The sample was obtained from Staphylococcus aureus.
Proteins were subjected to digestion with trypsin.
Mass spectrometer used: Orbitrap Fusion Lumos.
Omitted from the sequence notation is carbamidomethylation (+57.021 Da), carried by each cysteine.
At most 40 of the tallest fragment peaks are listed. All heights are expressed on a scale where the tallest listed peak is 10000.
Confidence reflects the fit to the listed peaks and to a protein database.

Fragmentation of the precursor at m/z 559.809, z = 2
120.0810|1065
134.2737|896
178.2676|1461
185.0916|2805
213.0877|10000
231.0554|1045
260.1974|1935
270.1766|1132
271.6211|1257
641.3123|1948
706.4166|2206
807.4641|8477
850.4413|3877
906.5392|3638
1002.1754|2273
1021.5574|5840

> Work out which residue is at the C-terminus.
That is lysine (K).

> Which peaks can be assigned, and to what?
y2 at 260.1974, y6 at 706.4166, y7 at 807.4641, y8 at 906.5392, y9 at 1021.5574, b2 at 213.0877, b6 at 641.3123, a2 at 185.0916, imm(F) at 120.0810

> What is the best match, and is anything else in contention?
PDVTVEAFLK [0.99]

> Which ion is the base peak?
m/z 213.0877: b2, the first 2 residues (PD), charge 1+.